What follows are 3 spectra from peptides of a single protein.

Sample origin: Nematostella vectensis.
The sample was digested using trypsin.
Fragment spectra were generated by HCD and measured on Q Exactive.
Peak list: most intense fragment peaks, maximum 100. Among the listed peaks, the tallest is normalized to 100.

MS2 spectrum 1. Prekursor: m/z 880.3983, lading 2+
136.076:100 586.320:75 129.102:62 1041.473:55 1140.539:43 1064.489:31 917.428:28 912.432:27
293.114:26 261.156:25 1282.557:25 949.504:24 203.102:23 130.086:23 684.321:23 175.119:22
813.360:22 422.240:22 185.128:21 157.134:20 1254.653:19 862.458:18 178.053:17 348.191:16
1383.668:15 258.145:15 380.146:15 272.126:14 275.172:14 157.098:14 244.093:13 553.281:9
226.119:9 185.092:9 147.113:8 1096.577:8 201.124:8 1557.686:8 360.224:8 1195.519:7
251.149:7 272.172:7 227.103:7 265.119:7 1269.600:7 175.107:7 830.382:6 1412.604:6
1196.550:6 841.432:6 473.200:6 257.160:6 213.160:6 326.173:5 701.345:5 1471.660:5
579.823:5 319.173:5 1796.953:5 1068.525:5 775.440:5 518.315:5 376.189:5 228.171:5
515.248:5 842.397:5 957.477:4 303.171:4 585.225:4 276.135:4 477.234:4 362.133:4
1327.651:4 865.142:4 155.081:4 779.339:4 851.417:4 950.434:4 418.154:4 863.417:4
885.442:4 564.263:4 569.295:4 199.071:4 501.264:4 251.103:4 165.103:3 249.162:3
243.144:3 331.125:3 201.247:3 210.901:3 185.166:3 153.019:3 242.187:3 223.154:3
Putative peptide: TTSSNEVEVEMMFQK 99%
Fragment annotation: 147.113 y1 +K, 275.172 y2 +Q, 422.240 y3 +F, 553.281 y4 +M, 684.321 y5 +M, 813.360 y6 +E, 912.432 y7 +V, 1041.473 y8 +E, 1140.539 y9 +V, 1269.600 y10 +E, 1557.686 y13 +SSN, 203.102 b2 +TT, 129.102 y1-H2O, 130.086 y1-NH3, 257.160 y2-H2O, 258.145 y2-NH3, 185.092 b2-H2O, 272.126 b3-H2O, 473.200 b5-H2O, 175.107 a2, 331.125 SNE internal, 418.154 SSNE internal

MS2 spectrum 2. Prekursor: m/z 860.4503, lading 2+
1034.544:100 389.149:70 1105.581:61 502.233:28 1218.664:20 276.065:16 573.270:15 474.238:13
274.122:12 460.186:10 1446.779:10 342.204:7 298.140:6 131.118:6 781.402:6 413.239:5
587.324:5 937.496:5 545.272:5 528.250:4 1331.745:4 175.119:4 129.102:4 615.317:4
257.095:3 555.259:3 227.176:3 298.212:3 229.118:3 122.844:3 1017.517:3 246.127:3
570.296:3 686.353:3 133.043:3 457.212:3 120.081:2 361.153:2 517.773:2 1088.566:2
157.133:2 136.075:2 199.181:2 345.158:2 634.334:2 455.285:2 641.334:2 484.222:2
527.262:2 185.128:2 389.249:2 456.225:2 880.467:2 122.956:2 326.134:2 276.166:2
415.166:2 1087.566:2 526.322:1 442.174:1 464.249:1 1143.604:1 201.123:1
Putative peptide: IC[Carbamidomethyl]DLIAPGVFNMLTR 99%
Fragment annotation: 175.119 y1 +R, 276.166 y2 +T, 389.249 y3 +L, 634.334 y5 +NM, 781.402 y6 +F, 880.467 y7 +V, 937.496 y8 +G, 1034.544 y9 +P, 517.773 y9 2+, 1105.581 y10 +A, 1218.664 y11 +I, 1331.745 y12 +L, 1446.779 y13 +D, 274.122 b2 +IC[Carbamidomethyl], 389.149 b3 +D, 502.233 b4 +L, 615.317 b5 +I, 686.353 b6 +A, 1017.517 y9-NH3, 1087.566 y10-H2O, 1088.566 y10-NH3, 484.222 b4-H2O, 246.127 a2, 361.153 a3, 474.238 a4, 587.324 a5, 157.133 IA-CO internal, 185.128 IA internal, 199.181 LI-CO internal, 201.123 DL-CO internal, 227.176 LI internal, 229.118 DL internal, 276.065 C[Carbamidomethyl]D internal, 298.212 LIA internal, 342.204 DLI internal, 413.239 DLIA internal, 120.081 imm F, 133.043 imm C(cam)

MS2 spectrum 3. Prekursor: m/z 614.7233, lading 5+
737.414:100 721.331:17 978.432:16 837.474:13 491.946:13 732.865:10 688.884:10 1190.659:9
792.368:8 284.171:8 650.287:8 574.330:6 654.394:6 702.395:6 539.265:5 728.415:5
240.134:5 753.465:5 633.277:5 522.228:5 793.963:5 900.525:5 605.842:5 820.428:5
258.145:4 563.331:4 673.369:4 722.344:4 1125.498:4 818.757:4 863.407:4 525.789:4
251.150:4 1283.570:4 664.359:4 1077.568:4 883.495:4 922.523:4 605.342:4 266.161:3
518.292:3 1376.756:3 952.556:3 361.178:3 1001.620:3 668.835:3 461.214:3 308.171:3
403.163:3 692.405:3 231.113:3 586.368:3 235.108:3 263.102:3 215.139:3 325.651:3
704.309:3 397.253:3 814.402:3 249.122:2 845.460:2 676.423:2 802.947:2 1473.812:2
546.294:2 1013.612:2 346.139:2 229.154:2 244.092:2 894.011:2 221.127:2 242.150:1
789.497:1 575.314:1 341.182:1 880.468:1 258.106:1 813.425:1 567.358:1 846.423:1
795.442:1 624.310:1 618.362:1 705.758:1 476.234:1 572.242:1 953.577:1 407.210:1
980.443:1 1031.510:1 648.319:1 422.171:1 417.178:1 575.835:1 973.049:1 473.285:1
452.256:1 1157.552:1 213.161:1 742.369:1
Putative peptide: KMFDQAAADFTGISLPPEHLFVSAVLHK 99%
Fragment annotation: 284.171 y2 +HK, 397.253 y3 +L, 567.358 y5 +AV, 654.394 y6 +S, 753.465 y7 +V, 900.525 y8 +F, 1013.612 y9 +L, 575.835 y10 2+ +H, 1376.756 y12 +PE, 688.884 y12 2+, 1473.812 y13 +P, 737.414 y13 2+, 491.946 y13 3+, 793.963 y14 2+ +L, 837.474 y15 2+ +S, 894.011 y16 2+ +I, 922.523 y17 2+ +G, 973.049 y18 2+ +T, 407.210 b3 +KMF, 522.228 b4 +D, 650.287 b5 +Q, 325.651 b5 2+, 721.331 b6 +A, 792.368 b7 +A, 863.407 b8 +A, 978.432 b9 +D, 1125.498 b10 +F, 1283.570 b12 +TG, 266.161 y2-H2O, 883.495 y8-NH3, 728.415 y13-H2O 2+, 633.277 b5-NH3, 704.309 b6-NH3, 213.161 VL internal, 221.127 FT-CO internal, 231.113 FT-H2O internal, 235.108 FD-CO internal, 240.134 GIS-H2O internal, 244.092 DQ internal, 249.122 FT internal, 251.150 HL internal, 258.106 AAD internal, 258.145 GIS internal, 263.102 FD internal, 461.214 PPEH internal, 624.310 PEHLF internal

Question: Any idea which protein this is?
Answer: Serpin domain-containing protein (NEMVEDRAFT_v1g122048, A7SKW7).

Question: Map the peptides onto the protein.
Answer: ICDLIAPGVFNMLTR (137-151), TTSSNEVEVEMMFQK (180-194), KMFDQAAADFTGISLPPEHLFVSAVLHK (285-312).

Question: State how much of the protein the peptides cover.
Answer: Residue count: 58 covered of 374 total (16%).